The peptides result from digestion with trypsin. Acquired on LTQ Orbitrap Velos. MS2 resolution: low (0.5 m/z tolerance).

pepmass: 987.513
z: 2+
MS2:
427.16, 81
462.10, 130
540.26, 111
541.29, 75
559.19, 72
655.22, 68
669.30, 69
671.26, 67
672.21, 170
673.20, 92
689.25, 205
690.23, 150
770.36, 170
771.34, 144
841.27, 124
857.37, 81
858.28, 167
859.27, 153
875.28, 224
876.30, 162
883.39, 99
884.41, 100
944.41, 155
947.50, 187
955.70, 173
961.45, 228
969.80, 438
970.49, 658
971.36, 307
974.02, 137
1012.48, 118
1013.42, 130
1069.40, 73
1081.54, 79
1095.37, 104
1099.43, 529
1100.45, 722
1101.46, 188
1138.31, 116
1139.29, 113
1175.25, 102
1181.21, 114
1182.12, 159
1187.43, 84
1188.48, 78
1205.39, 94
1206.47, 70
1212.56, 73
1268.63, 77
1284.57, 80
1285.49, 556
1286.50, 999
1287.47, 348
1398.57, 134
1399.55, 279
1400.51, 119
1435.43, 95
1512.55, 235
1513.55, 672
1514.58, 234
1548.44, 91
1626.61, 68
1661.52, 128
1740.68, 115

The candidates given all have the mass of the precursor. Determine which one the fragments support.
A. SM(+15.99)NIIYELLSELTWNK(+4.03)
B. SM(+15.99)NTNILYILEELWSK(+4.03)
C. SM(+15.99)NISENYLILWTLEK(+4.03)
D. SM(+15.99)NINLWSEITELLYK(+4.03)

(D)
Matches among the b and y ions: 4 for A, 1 for B, 5 for C and 14 for D.

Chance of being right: 99%
Annotation:
427.16 y(3)
462.10 b(4)
540.26 y(4)
559.19 b(5)-NH3
669.30 y(5)
671.26 b(6)-H2O
672.21 b(6)-NH3
673.20 b(6)-NH3 M+1
689.25 b(6)
770.36 y(6)
857.37 b(7)-H2O
858.28 b(7)-NH3
875.28 b(7)
876.30 b(7) M+1
883.39 y(7)
944.41 b(8)-H2O or y(15)++
1012.48 y(8)
1081.54 y(9)-H2O
1099.43 y(9)
1187.43 b(10)-NH3
1188.48 b(10)-NH3 M+1
1268.63 y(10)-NH3
1285.49 y(10)
1398.57 y(11)
1512.55 y(12)